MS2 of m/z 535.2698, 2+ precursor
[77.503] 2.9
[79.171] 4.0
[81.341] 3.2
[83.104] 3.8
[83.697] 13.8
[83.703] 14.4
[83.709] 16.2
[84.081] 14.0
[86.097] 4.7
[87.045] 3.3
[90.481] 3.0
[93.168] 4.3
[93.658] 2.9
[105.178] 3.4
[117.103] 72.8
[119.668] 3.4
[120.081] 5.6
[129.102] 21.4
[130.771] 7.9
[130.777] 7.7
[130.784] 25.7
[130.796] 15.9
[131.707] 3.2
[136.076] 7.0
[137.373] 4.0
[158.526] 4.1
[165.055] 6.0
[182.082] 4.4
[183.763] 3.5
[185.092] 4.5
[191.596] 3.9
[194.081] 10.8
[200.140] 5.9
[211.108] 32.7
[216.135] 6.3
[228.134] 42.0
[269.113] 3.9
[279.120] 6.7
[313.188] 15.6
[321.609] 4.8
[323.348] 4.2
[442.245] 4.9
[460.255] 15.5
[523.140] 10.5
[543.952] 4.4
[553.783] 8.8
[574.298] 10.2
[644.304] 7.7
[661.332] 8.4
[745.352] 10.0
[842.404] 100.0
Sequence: VQPSKFNSY
Estimated confidence: confident, 98%
Formula: C49H72N12O15; Monoisotopic mass: 1068.5240 Da; Mass error: +1.0 ppm; Backbone bonds with an ion: 4 of 8; Precursor neutral mass: 1068.525 Da
Explained peaks: 182.082 y1 | 269.113 y2 | 745.352 y6 | 842.404 y7 | 228.134 b2 | 211.108 b2-NH3 | 200.140 a2 | 313.188 internal-PSK | 460.255 internal-PSKF | 574.298 internal-PSKFN | 661.332 internal-PSKFNS | 84.081 immonium K-NH3 | 120.081 immonium F | 136.076 immonium Y

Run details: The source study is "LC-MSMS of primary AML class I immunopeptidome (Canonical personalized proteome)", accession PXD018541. The sample material stems from Homo sapiens. Experimental condition: material: leukemic blasts; clinical group: acute myeloid leukemia; extract: MHC class I peptides. Undigested sample; no protease applied. Run on Q Exactive HF.